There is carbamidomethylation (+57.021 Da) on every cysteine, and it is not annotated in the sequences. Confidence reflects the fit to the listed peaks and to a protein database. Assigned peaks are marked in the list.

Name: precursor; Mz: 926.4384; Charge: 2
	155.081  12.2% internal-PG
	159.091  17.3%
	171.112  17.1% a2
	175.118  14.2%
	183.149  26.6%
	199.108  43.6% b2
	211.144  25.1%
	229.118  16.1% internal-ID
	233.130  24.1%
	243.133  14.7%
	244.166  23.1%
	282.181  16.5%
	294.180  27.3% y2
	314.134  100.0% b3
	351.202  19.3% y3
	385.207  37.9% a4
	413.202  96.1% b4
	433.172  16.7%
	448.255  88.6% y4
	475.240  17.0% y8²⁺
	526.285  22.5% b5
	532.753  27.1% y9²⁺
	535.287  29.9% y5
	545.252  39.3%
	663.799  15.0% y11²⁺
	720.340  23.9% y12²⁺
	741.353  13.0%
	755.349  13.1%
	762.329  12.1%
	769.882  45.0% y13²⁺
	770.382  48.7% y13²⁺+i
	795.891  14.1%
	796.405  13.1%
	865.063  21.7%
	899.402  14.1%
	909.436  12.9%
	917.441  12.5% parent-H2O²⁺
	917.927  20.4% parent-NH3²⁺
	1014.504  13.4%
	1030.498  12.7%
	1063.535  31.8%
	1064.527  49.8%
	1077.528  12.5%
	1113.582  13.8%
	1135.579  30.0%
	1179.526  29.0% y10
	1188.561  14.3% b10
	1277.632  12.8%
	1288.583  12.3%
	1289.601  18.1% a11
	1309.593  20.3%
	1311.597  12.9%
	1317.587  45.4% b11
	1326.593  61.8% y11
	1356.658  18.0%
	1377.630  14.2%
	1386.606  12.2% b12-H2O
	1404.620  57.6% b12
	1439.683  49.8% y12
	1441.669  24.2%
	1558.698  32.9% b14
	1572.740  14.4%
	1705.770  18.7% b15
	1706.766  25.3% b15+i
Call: (fo)-GIDVIFDDREESPGFK
Reliability: medium

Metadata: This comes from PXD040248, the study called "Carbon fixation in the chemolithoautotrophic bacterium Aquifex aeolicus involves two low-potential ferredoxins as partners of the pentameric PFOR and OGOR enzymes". Organism(s): Aquifex aeolicus. Recorded for this sample: strain: VF5; material: cells; medium: SME mineral medium with thiosulfate under H2/CO2; time: late exponential phase; extract: total protein extract (5% SDS), S-Trap digestion. Peptides were generated by digestion with trypsin. Setup: Q Exactive, HCD.